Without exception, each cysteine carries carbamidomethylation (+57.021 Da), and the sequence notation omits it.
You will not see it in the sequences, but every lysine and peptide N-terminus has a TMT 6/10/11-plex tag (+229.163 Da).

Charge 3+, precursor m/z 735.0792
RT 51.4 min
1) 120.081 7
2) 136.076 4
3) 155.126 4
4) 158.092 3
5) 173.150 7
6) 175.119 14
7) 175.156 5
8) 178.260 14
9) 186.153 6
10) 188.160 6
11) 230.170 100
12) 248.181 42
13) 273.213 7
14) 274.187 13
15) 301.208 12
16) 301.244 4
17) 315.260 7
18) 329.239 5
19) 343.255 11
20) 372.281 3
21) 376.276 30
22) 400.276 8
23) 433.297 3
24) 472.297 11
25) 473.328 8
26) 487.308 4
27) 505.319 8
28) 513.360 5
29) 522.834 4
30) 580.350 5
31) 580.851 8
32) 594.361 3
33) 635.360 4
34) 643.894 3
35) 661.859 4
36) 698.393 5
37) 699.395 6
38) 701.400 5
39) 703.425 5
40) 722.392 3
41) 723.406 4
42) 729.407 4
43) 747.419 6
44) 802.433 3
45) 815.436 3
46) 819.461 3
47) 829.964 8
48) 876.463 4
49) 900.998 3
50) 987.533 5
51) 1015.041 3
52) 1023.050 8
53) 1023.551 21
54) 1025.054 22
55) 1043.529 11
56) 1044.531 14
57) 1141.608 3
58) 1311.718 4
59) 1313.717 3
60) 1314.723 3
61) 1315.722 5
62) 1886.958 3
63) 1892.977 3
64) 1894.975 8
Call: LEYSTFKENQEK (confidence 99%)
Modified residues: only the fixed ones
Chemical formula: C91[13C]12H162N19[15N]3O30
Theoretical neutral mass: 2202.2141 Da
Error: +0.8 ppm
Explained intensity: 36%
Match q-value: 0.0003
Precursor neutral mass: 2202.216 Da
Order not shown by the fragments: T5-K7, N9-Q10
Annotation:
120.081: Imm-F
136.076: Imm-Y
230.170: tag ion
315.260: a1
343.255: b1
376.276: y1
472.297: b2
487.308: y2-H2O
505.319: y2
635.360: b3
722.392: b4
729.407: precursor-NH3 3+
747.419: y4
876.463: y5

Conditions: Sample species: Cricetulus griseus. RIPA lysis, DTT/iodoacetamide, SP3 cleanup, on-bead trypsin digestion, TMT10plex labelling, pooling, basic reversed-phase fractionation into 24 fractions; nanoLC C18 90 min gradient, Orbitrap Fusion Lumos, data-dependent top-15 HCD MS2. The protease here was trypsin. The measurements used Orbitrap Fusion Lumos as the mass spectrometer and HCD for fragmentation.